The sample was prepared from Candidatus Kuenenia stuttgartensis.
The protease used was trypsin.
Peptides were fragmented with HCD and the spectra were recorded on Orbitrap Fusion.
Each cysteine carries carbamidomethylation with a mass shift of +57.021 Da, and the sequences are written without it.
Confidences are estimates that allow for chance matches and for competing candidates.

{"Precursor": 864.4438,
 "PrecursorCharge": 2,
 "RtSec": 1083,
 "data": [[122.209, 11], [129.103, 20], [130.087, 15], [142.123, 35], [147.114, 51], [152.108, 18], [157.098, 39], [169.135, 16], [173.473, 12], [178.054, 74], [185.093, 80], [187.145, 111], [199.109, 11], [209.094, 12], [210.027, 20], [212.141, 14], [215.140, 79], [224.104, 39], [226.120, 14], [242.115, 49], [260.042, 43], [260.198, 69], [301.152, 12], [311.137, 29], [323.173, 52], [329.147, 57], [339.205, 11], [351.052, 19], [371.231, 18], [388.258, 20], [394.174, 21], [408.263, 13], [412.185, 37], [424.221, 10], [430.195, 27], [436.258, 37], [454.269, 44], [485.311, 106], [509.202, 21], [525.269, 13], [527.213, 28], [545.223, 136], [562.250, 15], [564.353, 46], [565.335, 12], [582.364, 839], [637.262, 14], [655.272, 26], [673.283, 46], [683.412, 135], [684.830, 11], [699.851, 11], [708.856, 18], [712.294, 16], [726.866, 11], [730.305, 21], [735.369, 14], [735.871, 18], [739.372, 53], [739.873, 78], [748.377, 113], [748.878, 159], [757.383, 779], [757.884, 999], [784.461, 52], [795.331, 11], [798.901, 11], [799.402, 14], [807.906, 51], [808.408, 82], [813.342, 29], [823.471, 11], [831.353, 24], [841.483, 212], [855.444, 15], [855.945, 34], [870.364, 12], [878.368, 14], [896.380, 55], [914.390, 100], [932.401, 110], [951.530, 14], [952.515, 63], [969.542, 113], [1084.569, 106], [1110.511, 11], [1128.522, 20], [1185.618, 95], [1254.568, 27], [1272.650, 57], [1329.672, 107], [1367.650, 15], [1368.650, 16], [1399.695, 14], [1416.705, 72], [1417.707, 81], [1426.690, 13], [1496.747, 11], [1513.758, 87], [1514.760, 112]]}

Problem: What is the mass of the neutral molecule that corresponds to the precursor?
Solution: 1726.873 Da, the result of (m/z minus 1.00728) times 2.

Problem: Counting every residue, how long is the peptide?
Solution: 17 residues long.

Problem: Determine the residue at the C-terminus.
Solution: Lysine, i.e. K.

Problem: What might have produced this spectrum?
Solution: LTPSGSTDQGTTPPQLK (0.99)

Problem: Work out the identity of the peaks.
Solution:
mz,ion
757.88,y15^2+ iso1
582.36,y5
757.38,y15^2+
841.48,y8
748.88,y15-18^2+ iso1
545.22,int. PSGSTD
683.41,y6
748.38,y15-18^2+
969.54,y9
1514.76,y15 iso1
187.15,a2
1329.67,y13
1084.57,y10
485.31,y4
1185.62,y11
1513.76,y15
808.41,y16^2+ iso1
1417.71,y14 iso1
185.09,int. PS
215.14,b2
1416.71,y14
260.20,y2
952.52,y9-17
329.15,int. PSGS
1272.65,y12
323.17,int. PPQ
784.46,y7
147.11,y1
807.91,y16^2+
242.12,int. PSG
224.10,int. PSG-18
157.10,int. PS-28
436.26,int. PPQL
430.20,int. PSGST
129.10,y1-18
1128.52,b12-18
388.26,y3
708.86,y14^2+
371.23,y3-17
130.09,y1-17
855.44,precursor-18^2+
799.40,y16-18^2+ iso1
951.53,y9-18
226.12,int. PQ
525.27,b6-18
565.34,y5-17
798.90,y16-18^2+
199.11,int. TP
823.47,y8-18
339.21,int. PQL
699.85,y14-18^2+
424.22,int. TPPQ